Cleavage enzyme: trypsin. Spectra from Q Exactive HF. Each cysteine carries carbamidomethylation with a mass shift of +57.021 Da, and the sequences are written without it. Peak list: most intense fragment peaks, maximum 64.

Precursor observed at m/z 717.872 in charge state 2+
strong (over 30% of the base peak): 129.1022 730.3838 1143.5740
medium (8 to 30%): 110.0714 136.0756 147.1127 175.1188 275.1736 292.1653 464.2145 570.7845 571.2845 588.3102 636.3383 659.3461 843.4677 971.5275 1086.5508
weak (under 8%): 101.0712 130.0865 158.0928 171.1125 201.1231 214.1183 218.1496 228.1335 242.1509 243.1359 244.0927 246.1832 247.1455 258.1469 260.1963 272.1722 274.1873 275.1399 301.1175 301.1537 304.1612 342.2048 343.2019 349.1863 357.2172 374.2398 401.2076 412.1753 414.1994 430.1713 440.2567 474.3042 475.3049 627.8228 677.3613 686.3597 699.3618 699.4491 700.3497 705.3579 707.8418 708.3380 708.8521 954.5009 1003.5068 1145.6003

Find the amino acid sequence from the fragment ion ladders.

The neutral mass of the precursor (m/z 717.872, 2+) is 1433.729 Da.

y ions read from the C-terminal end; the starting point is water plus a proton (19.018):
y1 175.1188: +156.1010 = R
y2 304.1612: +129.0424 = E
y ion 588.3102: +284.1490 = tentatively Q + R, order unknown
y ion 659.3461: +71.0359 = A
y ion 730.3838: +71.0377 = A
y ion 843.4677: +113.0839 = L/I
y ion 971.5275: +128.0598 = Q
y ion 1086.5508: +115.0233 = D
y ion 1143.5740: +57.0232 = G
From the end of the y ladder to the whole peptide (MH+): 291.16 = tentatively K + Y, order unknown

b ladder, starting at 1.007 for a proton, read from the N-terminus:
b2 292.1653: +291.1580 = tentatively K + Y, order unknown
b3 349.1863: +57.0210 = G
b4 464.2145: +115.0282 = D
b6 705.3579: +241.1434 = tentatively L/I + Q, order unknown

That gives [291.1580]GDQLAA[284.1490]ER; these steps do not settle the rest. Mass does not tell L from I, so L stands for either.

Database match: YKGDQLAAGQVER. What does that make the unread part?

Gap 291.1580 -> YK (291.158)
Gap 284.1490 -> GQV (284.148)
Total: 1433.726 Da calculated, 1433.729 Da from the precursor.

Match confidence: 99%
Peak assignments:
y1+	175.12
y2+	304.16
y5+	588.31
y6+	659.35
y7+	730.38
y8+	843.47
y9+	971.53
y10+	1086.55
y11+	1143.57
y12++	636.34
b2+	292.17
b3+	349.19
b4+	464.21
b6+	705.36
y1-NH3+	158.09
y5-NH3+	571.28
y9-NH3+	954.50
y12-NH3++	627.82
b2-NH3+	275.14
a6+	677.36
QV internal	228.13
QL internal	242.15
DQ internal	244.09
GDQL internal	414.20
imm Q	101.07
imm Y	136.08